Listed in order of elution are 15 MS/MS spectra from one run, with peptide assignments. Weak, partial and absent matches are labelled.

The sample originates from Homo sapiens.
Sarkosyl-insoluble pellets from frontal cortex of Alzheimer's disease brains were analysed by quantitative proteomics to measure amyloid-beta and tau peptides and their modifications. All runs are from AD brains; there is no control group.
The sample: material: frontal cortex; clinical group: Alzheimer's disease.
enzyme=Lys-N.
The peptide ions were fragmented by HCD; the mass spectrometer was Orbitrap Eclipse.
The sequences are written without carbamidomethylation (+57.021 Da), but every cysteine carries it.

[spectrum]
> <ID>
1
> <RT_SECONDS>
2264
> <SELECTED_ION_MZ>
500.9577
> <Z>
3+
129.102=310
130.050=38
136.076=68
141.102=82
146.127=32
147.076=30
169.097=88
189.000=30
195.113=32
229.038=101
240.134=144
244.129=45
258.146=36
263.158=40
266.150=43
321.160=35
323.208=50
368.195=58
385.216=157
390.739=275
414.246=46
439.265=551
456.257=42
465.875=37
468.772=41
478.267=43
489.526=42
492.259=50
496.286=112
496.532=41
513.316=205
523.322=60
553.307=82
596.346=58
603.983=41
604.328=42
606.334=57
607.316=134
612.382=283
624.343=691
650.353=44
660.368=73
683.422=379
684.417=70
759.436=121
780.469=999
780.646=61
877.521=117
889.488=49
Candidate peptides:
1. KQQPAAPPAVVRAPA, probability 99%
Mods: none
Calculated monoisotopic mass: 1499.8572 Da
Precursor error: -4.0 ppm
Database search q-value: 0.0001
Explained peaks: 780.47 = y8, 624.34 = b6, 439.27 = y9(2+), 683.42 = y7, 612.38 = y6, 390.74 = y8(2+), 513.32 = y5, 385.22 = b3, 240.13 = b2-NH3, 607.32 = b6-NH3, 877.52 = y9, 496.29 = y5-NH3, 169.10 = y2-H2O, 553.31 = b5, 596.35 = a6, 368.20 = b3-NH3, 606.33 = b6-H2O, 889.49 = b9, 414.25 = y4, 266.15 = int. APP, 258.15 = y3, 195.11 = int. PP

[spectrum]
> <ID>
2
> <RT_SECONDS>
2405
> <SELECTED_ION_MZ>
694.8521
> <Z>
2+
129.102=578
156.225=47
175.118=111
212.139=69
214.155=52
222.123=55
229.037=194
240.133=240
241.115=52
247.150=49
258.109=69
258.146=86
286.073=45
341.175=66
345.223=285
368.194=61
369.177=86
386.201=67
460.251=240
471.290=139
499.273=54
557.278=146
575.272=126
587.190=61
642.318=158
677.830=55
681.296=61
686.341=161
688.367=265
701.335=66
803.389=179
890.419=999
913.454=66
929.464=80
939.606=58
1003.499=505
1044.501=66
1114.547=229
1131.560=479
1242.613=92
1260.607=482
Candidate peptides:
1. KEQISDIDDAVR, probability 99%
Mods: none
Calculated monoisotopic mass: 1387.6943 Da
Precursor error: -3.4 ppm
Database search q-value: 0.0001
Explained peaks: 890.42 = y8, 1003.50 = y9, 1260.61 = y11, 1131.56 = y10, 345.22 = y3, 688.37 = y6, 460.25 = y4, 240.13 = b2-H2O, 1114.55 = y10-NH3, 803.39 = y7, 686.34 = precursor-NH3(2+), 557.28 = y5-H2O, 575.27 = y5, 175.12 = y1, 1242.61 = y11-H2O, 258.15 = b2, 369.18 = b3-NH3, 929.46 = b8, 258.11 = int. EQ, 386.20 = b3, 1044.50 = b9, 701.34 = b6, 368.19 = b3-H2O, 241.12 = b2-NH3

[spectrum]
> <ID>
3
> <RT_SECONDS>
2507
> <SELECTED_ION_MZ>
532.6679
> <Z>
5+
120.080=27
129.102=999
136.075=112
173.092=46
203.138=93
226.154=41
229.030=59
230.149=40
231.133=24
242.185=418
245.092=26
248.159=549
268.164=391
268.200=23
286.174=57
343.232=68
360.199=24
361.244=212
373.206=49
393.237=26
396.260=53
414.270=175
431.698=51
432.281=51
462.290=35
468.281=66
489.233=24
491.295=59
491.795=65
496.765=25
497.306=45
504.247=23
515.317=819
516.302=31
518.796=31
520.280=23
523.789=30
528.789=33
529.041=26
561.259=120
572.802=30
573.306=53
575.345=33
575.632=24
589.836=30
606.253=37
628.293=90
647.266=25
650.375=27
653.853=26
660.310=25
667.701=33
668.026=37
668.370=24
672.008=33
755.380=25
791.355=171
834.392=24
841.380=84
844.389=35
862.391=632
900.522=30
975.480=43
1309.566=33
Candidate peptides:
1. KIPEPVQSVPEEESHRESEVPKE, probability 60%
Explained peaks: 242.19 = b2, 561.26 = y14(3+), 841.38 = y14(2+), 468.28 = b4, 373.21 = y3

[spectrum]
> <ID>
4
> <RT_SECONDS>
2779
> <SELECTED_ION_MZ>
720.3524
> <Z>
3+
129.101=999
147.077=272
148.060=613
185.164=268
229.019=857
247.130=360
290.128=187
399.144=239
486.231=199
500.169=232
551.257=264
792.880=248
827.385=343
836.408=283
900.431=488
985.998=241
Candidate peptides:
1. KQLDDKDEEINQQSQLVE, probability 90%
Mods: none
Calculated monoisotopic mass: 2158.0390 Da
Precursor error: -1.7 ppm
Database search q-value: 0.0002
Explained peaks: 148.06 = y1, 900.43 = b15(2+), 247.13 = y2, 827.39 = b14-H2O(2+), 836.41 = b14(2+), 551.26 = b9(2+), 792.88 = b13(2+)

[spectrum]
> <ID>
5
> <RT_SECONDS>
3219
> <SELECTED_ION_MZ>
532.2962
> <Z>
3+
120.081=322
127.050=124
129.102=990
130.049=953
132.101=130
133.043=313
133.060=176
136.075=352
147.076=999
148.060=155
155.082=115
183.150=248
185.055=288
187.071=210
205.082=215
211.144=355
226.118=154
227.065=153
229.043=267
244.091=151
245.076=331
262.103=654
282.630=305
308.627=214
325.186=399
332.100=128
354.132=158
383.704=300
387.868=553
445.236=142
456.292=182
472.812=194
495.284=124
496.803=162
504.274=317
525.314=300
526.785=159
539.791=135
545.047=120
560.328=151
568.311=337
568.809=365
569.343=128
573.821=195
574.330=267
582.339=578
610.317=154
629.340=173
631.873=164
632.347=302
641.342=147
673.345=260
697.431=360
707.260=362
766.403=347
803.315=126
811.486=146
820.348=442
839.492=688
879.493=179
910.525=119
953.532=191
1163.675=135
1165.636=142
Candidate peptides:
1. KESKGPIVPLNVADQ, probability 90%
Mods: none
Calculated monoisotopic mass: 1593.8726 Da
Precursor error: -3.7 ppm
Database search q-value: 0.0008
Explained peaks: 147.08 = y1, 130.05 = y1-NH3, 839.49 = b8, 262.10 = y2, 582.34 = b11(2+), 325.19 = int. PLN, 245.08 = y2-NH3, 525.31 = b10(2+), 573.82 = b11-NH3(2+), 631.87 = b12(2+), 610.32 = b6-NH3, 244.09 = y2-H2O, 1163.68 = b11

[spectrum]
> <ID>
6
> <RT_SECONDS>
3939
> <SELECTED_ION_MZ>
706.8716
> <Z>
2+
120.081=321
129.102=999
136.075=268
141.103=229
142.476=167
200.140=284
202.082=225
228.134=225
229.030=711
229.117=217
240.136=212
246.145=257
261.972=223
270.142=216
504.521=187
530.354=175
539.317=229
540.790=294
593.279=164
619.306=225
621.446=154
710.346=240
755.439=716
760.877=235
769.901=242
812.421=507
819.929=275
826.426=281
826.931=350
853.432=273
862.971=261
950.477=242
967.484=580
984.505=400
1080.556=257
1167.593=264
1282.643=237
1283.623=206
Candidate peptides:
1. KEPALNEANLSNL, probability 90%
Mods: none
Calculated monoisotopic mass: 1411.7307 Da
Precursor error: -1.5 ppm
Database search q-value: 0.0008
Explained peaks: 967.48 = b9, 540.79 = b10(2+), 853.43 = b8, 1167.59 = b11, 1080.56 = b10, 246.15 = y2, 539.32 = b5, 228.13 = y2-H2O, 229.12 = y2-NH3, 240.14 = b2-H2O

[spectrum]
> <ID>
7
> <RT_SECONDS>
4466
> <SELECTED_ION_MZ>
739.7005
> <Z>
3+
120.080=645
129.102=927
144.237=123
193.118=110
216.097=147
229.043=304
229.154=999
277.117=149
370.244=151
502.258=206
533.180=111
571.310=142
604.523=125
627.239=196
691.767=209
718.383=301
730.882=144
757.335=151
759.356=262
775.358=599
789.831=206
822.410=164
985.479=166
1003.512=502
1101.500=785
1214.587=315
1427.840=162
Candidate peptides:
1. KTPSSEELGGDIPGKEFDTPL, probability 60%
Explained peaks: 229.15 = y2, 1101.50 = b11, 120.08 = immonium F, 1003.51 = y9, 1214.59 = b12, 759.36 = b7, 502.26 = y9(2+), 985.48 = y19-H2O(2+), 277.12 = int. EF

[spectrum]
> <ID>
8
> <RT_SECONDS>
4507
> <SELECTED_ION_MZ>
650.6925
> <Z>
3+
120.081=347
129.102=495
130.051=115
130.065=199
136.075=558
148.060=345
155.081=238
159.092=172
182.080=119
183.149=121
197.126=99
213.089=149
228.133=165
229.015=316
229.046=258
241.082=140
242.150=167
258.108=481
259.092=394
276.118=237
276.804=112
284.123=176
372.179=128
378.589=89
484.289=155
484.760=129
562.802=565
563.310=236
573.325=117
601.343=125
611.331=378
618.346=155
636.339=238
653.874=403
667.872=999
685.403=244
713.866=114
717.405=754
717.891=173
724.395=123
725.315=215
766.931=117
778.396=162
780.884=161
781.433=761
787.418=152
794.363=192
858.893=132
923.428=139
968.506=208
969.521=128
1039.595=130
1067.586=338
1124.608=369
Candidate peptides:
1. KRSAELPDAVGPIVQLQE, probability 99%
Mods: none
Calculated monoisotopic mass: 1949.0582 Da
Precursor error: -1.3 ppm
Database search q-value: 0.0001
Explained peaks: 667.87 = b13(2+), 781.43 = b15(2+), 717.41 = b14(2+), 562.80 = b11(2+), 258.11 = y2-H2O, 259.09 = y2-NH3, 611.33 = b12(2+), 1124.61 = b11, 148.06 = y1, 1067.59 = b10, 685.40 = b6, 155.08 = int. GP, 276.12 = y2, 968.51 = b9, 284.12 = int. PDA, 242.15 = int. QL, 228.13 = int. VQ, 484.76 = b9(2+), 372.18 = y3-NH3, 130.05 = y1-H2O

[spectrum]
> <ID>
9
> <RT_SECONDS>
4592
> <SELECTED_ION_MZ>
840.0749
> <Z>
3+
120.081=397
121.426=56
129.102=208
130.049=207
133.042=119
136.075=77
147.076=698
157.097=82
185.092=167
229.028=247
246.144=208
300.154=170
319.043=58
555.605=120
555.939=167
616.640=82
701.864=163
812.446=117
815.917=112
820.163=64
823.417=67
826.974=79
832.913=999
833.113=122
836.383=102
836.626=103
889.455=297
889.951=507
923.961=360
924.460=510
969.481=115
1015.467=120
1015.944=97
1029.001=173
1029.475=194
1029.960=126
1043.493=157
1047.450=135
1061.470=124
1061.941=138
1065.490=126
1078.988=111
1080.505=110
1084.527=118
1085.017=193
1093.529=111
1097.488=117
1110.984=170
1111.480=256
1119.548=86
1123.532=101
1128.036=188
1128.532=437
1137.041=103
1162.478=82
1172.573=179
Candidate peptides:
1. KRGGQALRDAGYEFDICFTSVQ, probability 90%
Mods: only the fixed ones
Calculated monoisotopic mass: 2517.2071 Da
Precursor error: -1.7 ppm
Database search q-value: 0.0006
Explained peaks: 832.91 = b15(2+), 147.08 = y1, 889.95 = b16(2+) iso1, 1128.53 = b20-NH3(2+), 120.08 = immonium F, 889.46 = b16(2+), 246.14 = y2, 130.05 = y1-NH3, 1085.02 = b19-NH3(2+), 1128.04 = b20-H2O(2+), 701.86 = b13(2+), 133.04 = immonium C(cam), 1084.53 = b19-H2O(2+), 969.48 = b17(2+), 1093.53 = b19(2+), 1137.04 = b20(2+), 136.08 = immonium Y

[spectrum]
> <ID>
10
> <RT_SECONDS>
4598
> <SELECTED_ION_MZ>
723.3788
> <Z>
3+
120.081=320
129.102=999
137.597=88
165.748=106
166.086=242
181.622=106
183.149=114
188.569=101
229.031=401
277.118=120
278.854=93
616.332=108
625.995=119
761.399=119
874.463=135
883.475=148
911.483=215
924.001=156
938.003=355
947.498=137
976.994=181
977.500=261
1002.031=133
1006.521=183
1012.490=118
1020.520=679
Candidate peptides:
1. KSMGAIVRGFDTRAAALEQF, probability 90%
Mods: none
Calculated monoisotopic mass: 2167.1208 Da
Precursor error: -2.9 ppm
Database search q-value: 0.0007
Explained peaks: 1020.52 = y19(2+), 938.00 = b18(2+), 120.08 = immonium F, 977.50 = y18(2+) iso1, 166.09 = y1, 911.48 = y17(2+), 1006.52 = y9, 976.99 = y18(2+), 883.48 = b9-NH3, 874.46 = y16-NH3(2+), 1002.03 = b19(2+), 277.12 = y2-NH3

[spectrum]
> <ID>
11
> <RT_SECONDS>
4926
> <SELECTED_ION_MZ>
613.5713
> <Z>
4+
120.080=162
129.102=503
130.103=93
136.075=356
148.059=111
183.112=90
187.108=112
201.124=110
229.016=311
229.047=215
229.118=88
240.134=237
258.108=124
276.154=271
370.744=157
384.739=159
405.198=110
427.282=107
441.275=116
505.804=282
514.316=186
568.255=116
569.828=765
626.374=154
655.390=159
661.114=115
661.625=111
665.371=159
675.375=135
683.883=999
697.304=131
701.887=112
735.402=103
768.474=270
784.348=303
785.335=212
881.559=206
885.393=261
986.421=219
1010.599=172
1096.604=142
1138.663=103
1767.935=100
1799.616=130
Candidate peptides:
1. KRIQEIIEQLDVTTSEYEKE, probability 99%
Mods: none
Calculated monoisotopic mass: 2450.2540 Da
Precursor error: +0.8 ppm
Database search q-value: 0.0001
Explained peaks: 683.88 = b11(2+), 569.83 = b9(2+), 136.08 = immonium Y, 784.35 = y6, 505.80 = b8(2+), 276.15 = y2, 768.47 = b6, 885.39 = y7, 986.42 = y8, 881.56 = b7, 1010.60 = b8, 384.74 = b6(2+), 655.39 = b5, 626.37 = b10(2+), 675.38 = b11-NH3(2+), 697.30 = y5, 258.11 = int. QE, 441.28 = b7(2+), 568.26 = y4, 148.06 = y1, 405.20 = y3, 201.12 = int. VT, 1138.66 = b9, 183.11 = int. VT-H2O, 229.12 = int. LD

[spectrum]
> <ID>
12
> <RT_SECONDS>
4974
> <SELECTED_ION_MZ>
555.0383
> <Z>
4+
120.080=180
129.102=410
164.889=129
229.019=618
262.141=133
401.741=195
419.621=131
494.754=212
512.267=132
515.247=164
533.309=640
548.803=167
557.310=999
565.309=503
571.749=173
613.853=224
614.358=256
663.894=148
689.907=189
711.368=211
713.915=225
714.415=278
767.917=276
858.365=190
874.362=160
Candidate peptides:
1. KGAEEM(ox)ETVIPVDVMRRAGI, probability 90%
Mods: oxidation on M6
Calculated monoisotopic mass: 2216.1293 Da
Precursor error: -2.4 ppm
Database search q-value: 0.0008
Explained peaks: 557.31 = y10(2+), 714.42 = y13(2+) iso1, 614.36 = y11(2+) iso1, 713.92 = y13(2+), 613.85 = y11(2+), 401.74 = y7(2+), 120.08 = b3-H2O(2+), 548.80 = y10-NH3(2+), 515.25 = b5, 874.36 = b8-H2O

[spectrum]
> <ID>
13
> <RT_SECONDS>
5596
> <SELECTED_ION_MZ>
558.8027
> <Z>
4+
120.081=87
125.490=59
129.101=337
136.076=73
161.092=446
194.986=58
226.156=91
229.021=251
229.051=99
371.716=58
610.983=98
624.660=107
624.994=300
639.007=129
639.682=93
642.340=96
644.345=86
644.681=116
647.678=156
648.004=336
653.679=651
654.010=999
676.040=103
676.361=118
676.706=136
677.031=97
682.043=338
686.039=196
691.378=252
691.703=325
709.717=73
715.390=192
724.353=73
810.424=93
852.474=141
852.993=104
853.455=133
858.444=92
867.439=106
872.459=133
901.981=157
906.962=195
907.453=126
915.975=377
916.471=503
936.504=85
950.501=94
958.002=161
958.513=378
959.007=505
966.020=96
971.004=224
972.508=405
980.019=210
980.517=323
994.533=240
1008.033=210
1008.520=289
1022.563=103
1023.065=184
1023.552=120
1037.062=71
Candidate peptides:
1. KPDLTSALREIRAQYESLAA, probability 90%
Mods: none
Calculated monoisotopic mass: 2231.1910 Da
Precursor error: -4.2 ppm
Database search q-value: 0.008
Explained peaks: 654.01 = b17(3+) iso1, 653.68 = b17(3+), 161.09 = y2, 980.52 = b17(2+) iso1, 1008.52 = y9, 691.38 = b18(3+), 971.00 = b17-H2O(2+), 980.02 = b17(2+), 624.66 = b16(3+), 642.34 = b6, 226.16 = b2, 936.50 = b16(2+), 136.08 = immonium Y

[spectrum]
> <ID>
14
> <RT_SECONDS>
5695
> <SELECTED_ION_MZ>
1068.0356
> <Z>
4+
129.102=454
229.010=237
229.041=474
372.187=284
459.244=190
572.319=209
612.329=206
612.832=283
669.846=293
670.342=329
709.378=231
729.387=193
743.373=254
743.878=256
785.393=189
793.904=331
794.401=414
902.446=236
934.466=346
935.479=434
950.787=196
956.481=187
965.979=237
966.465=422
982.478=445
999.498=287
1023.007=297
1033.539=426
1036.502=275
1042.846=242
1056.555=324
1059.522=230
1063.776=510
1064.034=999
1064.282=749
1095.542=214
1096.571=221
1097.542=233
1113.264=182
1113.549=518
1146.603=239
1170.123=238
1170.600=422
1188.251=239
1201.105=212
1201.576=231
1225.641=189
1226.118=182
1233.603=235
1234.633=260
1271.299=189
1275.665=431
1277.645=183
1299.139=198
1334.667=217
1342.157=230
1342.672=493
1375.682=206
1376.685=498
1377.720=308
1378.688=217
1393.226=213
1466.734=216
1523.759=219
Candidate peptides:
1. KACVIHGTDLKDFTSEQIDEILQNHTEIVFARTSPQQ, probability 90%
Mods: only the fixed ones
Calculated monoisotopic mass: 4268.1172 Da
Precursor error: -0.9 ppm
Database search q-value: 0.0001
Explained peaks: 1064.03 = precursor-NH3(4+) iso1, 1064.28 = precursor-NH3(4+) iso2, 1113.55 = y19(2+), 1063.78 = precursor-NH3(4+), 982.48 = b9, 1275.67 = y11, 1033.54 = y9, 794.40 = b14(2+) iso1, 934.47 = y8, 793.90 = b14(2+), 670.34 = b12(2+) iso1, 669.85 = b12(2+), 372.19 = y3, 612.83 = b11(2+) iso1, 743.88 = b13(2+) iso1, 743.37 = b13(2+), 1170.12 = y20(2+), 965.98 = b17(2+), 709.38 = b6, 1342.16 = y23(2+), 1096.57 = y28(3+), 1523.76 = y26(2+), 1378.69 = b24(2+), 1095.54 = b10, 1201.11 = b21(2+), 572.32 = b5, 612.33 = b11(2+), 459.24 = b4, 785.39 = b14-NH3(2+), 1225.64 = y21-NH3(2+)

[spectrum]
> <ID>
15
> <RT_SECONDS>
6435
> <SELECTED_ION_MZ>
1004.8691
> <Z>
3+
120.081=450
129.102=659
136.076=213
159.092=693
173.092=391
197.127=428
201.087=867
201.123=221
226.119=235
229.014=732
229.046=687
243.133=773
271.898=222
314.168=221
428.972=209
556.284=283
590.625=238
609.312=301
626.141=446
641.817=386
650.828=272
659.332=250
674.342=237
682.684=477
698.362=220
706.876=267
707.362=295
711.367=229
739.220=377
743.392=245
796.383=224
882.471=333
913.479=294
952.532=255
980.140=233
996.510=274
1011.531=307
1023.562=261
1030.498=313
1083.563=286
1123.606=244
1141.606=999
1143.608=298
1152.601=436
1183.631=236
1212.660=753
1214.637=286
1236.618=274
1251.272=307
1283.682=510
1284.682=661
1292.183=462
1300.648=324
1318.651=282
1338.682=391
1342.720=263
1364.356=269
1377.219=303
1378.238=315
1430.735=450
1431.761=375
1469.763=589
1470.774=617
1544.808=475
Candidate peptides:
1. KELDSGLAESVSTLIWAAPRLQSEVAEL, probability 90%
Mods: none
Calculated monoisotopic mass: 3011.5815 Da
Precursor error: +1.3 ppm
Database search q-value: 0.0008
Explained peaks: 1141.61 = y10, 243.13 = y2-H2O, 1212.66 = y11, 159.09 = immonium W, 1284.68 = y12 iso1, 1470.77 = y13 iso1, 1469.76 = y13, 1283.68 = y12, 1430.74 = b14, 1300.65 = b13-NH3, 1378.24 = y26(2+), 1030.50 = b10, 707.36 = b14-NH3(2+), 556.28 = b11-H2O(2+), 650.83 = b13-NH3(2+), 706.88 = b14-H2O(2+), 659.33 = b13(2+), 743.39 = b7, 1123.61 = y10-H2O, 1183.63 = b22(2+), 314.17 = y3-H2O